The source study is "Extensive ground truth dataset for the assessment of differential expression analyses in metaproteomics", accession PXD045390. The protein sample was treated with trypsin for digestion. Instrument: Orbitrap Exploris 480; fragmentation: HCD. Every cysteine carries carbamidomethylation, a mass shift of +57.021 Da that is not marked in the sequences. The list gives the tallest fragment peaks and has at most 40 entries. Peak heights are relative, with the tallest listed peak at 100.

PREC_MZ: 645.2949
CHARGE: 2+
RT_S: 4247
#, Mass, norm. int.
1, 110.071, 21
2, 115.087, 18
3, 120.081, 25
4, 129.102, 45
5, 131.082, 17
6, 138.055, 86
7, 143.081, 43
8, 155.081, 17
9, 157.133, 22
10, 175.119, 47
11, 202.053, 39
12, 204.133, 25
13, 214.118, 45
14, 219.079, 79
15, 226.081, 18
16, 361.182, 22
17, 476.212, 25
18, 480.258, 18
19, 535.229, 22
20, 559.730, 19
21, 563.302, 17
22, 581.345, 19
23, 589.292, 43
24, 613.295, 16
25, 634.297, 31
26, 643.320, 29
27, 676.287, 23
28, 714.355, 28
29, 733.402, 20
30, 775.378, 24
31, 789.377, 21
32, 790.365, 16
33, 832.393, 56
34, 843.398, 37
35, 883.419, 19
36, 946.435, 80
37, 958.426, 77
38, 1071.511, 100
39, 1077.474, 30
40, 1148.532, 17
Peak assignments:
175.119: y1 +R
480.258: y4 +GTF
643.320: y5 +Y
714.355: y6 +A
843.398: y7 +E
958.426: y8 +D
1071.511: y9 +I
219.079: b2 +AM[Oxidation]
155.081: b2-CH4SO
613.295: parent-CH4SO^2+
120.081: Imm-F
Ranking:
1) AM[Oxidation]IDEAYGTFR (99%)
PTMs: oxidation on M2
Molecular formula: C56H84N14O19S
Calculated mass: 1288.5758 Da
Precursor error: -0.4 ppm
Matched intensity: 35%
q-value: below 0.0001